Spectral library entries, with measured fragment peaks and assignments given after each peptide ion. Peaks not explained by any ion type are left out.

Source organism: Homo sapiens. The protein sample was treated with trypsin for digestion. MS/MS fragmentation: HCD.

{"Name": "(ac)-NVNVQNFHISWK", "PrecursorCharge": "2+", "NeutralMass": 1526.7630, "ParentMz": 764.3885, "mz_values": [110.071, 120.080, 129.065, 129.102, 147.112, 186.122, 214.117, 228.133, 238.118, 256.128, 333.192, 353.143, 370.170, 420.223, 527.236, 533.307, 636.827, 670.364, 755.870, 817.434, 931.473, 1042.506, 1059.528, 1158.600, 1255.623, 1272.643], "intensity_values": [11, 12, 20, 14, 29, 14, 18, 100, 24, 51, 14, 9, 49, 29, 9, 15, 12, 23, 16, 16, 38, 21, 50, 32, 12, 73], "ion": ["imm H", "imm F", "a1", "y1-H2O", "y1", "int. VN-CO", "int. VN", "a2", "b2-H2O", "b2", "y2", "b3-NH3", "b3", "y3", "int. QNFH", "y4", "y10++", "y5", "p-NH3++", "y6", "y7", "y8-NH3", "y8", "y9", "y10-NH3", "y10"]}
Certainty: 99%

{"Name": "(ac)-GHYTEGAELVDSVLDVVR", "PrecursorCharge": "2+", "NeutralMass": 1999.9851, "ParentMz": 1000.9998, "mz_values": [110.071, 175.119, 185.165, 209.103, 213.159, 237.098, 257.161, 273.134, 274.188, 301.130, 372.165, 373.255, 400.160, 483.197, 488.283, 501.208, 601.368, 612.240, 630.250, 687.271, 758.308, 787.465, 887.351, 902.493, 991.993, 1114.644, 1243.684, 1314.728, 1371.745, 1482.781, 1500.786, 1601.833, 1764.897], "intensity_values": [17, 10, 3, 15, 4, 100, 3, 4, 3, 7, 14, 22, 33, 13, 6, 15, 4, 9, 8, 13, 8, 36, 12, 10, 6, 18, 17, 9, 40, 5, 21, 40, 21], "ion": ["imm H", "y1", "int. LV-CO", "a2", "int. LV", "b2", "y2-NH3", "int. HY-CO", "y2", "int. HY", "a3", "y3", "b3", "b4-H2O", "y4", "b4", "y5", "b5-H2O", "b5", "b6", "b7", "y7", "b8", "y8", "p-H2O++", "y10", "y11", "y12", "y13", "y14-H2O", "y14", "y15", "y16"]}
Certainty: 99%